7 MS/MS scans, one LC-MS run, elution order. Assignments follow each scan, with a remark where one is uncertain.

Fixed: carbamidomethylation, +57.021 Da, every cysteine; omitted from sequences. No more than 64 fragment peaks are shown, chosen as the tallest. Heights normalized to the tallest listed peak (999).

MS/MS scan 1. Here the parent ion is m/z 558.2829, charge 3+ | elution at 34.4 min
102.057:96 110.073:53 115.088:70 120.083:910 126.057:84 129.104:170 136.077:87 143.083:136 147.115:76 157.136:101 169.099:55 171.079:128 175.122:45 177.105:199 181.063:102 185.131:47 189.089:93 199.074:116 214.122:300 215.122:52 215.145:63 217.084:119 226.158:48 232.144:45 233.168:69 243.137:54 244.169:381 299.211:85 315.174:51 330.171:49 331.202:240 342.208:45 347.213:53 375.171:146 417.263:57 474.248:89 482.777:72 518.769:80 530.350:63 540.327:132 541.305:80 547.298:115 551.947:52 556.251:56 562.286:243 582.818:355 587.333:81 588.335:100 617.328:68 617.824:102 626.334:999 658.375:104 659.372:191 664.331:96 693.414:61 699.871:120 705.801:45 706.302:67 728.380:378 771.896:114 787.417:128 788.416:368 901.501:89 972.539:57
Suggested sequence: ESGFSAERDYLNRK with an M+1 precursor 99%
Interpreted peaks:
626.334,y10^2
120.083,imm(F)
728.380,y12^2
582.818,y9^2
129.104,y1-H2O
699.871,y11^2
217.084,b2
199.074,b2-H2O
547.298,y8^2
771.896,y13^2
617.824,y10-NH3^2
102.057,a1
189.089,a2
136.077,imm(Y)
147.115,y1
482.777,y7^2
617.328,y10-H2O^2
530.350,y4
693.414,y5
417.263,y3
347.213,y5^2
551.947,precursor-H2O^3

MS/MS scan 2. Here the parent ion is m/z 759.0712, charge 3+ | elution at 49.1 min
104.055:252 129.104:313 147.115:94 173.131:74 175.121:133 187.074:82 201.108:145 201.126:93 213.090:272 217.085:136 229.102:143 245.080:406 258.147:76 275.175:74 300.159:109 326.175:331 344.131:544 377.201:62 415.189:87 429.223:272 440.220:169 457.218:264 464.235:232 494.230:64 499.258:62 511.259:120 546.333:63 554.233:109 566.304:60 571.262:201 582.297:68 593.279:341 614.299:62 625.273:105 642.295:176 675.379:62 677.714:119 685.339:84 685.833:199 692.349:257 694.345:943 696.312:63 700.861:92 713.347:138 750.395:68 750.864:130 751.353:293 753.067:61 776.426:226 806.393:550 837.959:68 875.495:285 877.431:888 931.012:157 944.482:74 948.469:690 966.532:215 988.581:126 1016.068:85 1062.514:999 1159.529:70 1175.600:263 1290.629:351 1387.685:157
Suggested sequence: N[Deamidated]EVASVKEDGEKIVTESALQK 98%
Interpreted peaks:
245.080,b2
129.104,y1-H2O
875.495,y8
692.349,b13-NH3^2
776.426,y7
966.532,y18^2
571.262,b11-H2O^2
931.012,y17^2
217.085,a2
988.581,y9
677.714,y19^3
147.115,y1
700.861,b13^2
415.189,b4
1016.068,y19^2
258.147,y2-NH3
944.482,b18^2
275.175,y2
1159.529,b11
750.395,b14^2
837.959,y15^2
546.333,y5
675.379,y6
753.067,precursor-H2O^3

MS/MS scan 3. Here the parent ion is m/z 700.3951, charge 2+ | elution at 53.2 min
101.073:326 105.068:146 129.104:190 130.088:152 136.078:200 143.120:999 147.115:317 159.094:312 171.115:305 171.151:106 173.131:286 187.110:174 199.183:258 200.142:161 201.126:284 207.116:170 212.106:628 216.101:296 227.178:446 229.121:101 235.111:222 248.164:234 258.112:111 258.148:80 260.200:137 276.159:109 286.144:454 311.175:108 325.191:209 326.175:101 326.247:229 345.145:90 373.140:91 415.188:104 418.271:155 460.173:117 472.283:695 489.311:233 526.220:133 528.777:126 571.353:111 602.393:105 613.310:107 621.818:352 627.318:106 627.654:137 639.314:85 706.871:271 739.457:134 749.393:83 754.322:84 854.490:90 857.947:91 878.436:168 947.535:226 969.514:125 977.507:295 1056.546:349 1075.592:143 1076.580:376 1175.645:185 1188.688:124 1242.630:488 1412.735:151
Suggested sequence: PNIQTVEQVMLK 75% / none of these 25%
Interpreted peaks:
212.106,b2
101.073,imm(Q)
147.115,y1
947.535,y8
325.191,b3
129.104,y1-H2O
130.088,y1-NH3
1075.592,y9
260.200,y2
1188.688,y10

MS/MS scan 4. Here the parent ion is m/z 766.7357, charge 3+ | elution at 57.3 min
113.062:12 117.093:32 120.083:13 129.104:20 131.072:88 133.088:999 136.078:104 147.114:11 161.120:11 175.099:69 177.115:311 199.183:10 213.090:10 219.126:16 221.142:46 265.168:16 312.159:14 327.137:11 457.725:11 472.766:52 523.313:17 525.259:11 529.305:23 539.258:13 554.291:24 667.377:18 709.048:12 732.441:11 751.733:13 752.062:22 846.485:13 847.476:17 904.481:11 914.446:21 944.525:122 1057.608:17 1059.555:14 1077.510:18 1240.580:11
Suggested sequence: VGNKNSQGEYYLPDVIEIMK with an M+1 precursor 90%
Interpreted peaks:
944.525,y8
136.078,imm(Y)
472.766,y8^2
529.305,y9^2
914.446,b9
129.104,a2
1077.510,b10
1057.608,y9
847.476,y7
539.258,b10^2
1240.580,b11
732.441,y6
147.114,y1
457.725,b9^2

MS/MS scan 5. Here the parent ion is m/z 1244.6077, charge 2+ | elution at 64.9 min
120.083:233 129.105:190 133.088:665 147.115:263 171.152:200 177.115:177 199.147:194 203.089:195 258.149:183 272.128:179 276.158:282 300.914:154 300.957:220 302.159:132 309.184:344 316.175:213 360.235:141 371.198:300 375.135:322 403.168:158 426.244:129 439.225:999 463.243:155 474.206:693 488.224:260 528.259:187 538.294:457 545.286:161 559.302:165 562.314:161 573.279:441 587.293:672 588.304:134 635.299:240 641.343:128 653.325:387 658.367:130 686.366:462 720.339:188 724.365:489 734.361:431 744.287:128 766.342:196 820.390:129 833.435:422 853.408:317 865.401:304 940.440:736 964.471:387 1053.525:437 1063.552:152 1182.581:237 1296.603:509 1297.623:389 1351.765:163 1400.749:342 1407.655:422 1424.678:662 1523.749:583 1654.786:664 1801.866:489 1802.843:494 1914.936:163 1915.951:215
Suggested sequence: VVGDMALFMVQNELSEADVYEK with an M+1 precursor 99%
Interpreted peaks:
439.225,y3
940.440,y8
1654.786,y14
1424.678,y12
1523.749,y13
1296.603,y11
724.365,y6
1801.866,y15
686.366,b7
538.294,y4
573.279,b6
1053.525,y9
1407.655,y12-NH3
833.435,b8
653.325,y5
964.471,b9
853.408,y7
371.198,b4
276.158,y2
147.115,y1
1182.581,y10
120.083,imm(F)
1915.951,y16 isotope
316.175,int(MAL)
171.152,a2
203.089,int(MA)
199.147,b2
129.105,y1-H2O
258.149,y2-H2O
272.128,int(VGD)
1914.936,y16
545.286,a6
403.168,int(VGDM)
463.243,int(MALF)
1063.552,b10
658.367,a7

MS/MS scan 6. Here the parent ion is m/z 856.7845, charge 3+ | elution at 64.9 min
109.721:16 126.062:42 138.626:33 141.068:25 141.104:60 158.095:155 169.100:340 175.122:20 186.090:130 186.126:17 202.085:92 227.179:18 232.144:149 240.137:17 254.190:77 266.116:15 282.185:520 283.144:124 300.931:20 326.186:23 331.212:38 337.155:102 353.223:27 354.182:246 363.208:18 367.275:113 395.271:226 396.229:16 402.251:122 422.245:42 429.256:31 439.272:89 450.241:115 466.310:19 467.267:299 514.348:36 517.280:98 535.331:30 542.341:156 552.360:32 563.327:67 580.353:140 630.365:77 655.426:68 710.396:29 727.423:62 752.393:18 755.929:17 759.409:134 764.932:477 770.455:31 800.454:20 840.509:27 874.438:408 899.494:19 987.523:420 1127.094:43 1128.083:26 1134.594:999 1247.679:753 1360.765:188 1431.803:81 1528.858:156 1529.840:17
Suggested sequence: SNLPSYQEEGKLWGLLYEELAK with an M+1 precursor 25% / none of these 75%
Interpreted peaks:
202.085,b2
1127.094,y19^2
752.393,y6

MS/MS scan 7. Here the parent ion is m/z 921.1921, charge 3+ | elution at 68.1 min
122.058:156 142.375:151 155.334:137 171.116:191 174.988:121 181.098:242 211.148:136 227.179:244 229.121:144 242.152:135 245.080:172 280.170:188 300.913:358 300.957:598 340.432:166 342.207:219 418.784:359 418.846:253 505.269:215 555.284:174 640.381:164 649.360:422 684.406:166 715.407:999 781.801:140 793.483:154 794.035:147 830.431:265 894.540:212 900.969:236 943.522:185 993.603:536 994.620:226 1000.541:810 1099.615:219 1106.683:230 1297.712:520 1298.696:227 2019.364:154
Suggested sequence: ILLQDTPIVLLDEPTVGLDPITEQK with an M+1 precursor 99%
Interpreted peaks:
715.407,y6
1000.541,y9
993.603,b9
1297.712,y12
649.360,y12^2
830.431,y7
227.179,b2
1106.683,b10
342.207,int(LLD)
1099.615,y10
505.269,y4
894.540,b8
171.116,int(GL)
943.522,y8
245.080,int(DE)
684.406,b6
229.121,int(LD)
211.148,int(PI)
242.152,int(LQ)

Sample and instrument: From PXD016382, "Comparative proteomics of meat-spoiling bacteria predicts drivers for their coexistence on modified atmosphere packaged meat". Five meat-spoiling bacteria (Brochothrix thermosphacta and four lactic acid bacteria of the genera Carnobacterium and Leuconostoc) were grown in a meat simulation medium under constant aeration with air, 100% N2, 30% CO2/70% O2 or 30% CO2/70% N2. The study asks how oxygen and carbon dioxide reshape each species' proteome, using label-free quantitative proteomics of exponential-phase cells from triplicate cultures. Recorded for this sample: material: bacterial cells; medium: meat simulation medium; time: exponential growth phase. Proteins were subjected to digestion with trypsin. Instrument: Q Exactive HF-X (fragmentation by HCD).